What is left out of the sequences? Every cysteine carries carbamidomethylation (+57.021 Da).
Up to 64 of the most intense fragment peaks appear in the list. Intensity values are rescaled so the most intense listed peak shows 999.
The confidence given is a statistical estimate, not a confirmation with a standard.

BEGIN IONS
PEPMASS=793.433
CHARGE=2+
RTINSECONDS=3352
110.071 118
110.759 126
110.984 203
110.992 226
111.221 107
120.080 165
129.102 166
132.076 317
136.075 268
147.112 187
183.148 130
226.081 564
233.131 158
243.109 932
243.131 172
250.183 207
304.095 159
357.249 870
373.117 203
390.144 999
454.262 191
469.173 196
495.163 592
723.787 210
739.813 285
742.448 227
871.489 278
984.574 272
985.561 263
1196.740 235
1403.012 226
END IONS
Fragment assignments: b3 (390.144), b2 (243.109), y3 (357.249), b2-NH3 (226.081), y8 (871.489), y9 (984.574), y11 (1196.740), y7 (742.448), b3-NH3 (373.117), y4-NH3 (454.262), y1 (147.112), y1-H2O (129.102)
ID: NQM[Oxidation]IVIELGTNPLK
How sure: 99%
Theoretical neutral mass: 1584.8545 Da
Taxon: Homo sapiens
Precursor neutral mass: 1584.851 Da
Cleavage: one end was not made by the enzyme
Order not shown by the fragments: N1-Q2, I4-V5, L8-N11, P12-L13

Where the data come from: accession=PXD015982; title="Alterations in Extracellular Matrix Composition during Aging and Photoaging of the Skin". The sample is from Homo sapiens. Digest: trypsin. MS/MS acquired on LTQ Orbitrap Velos.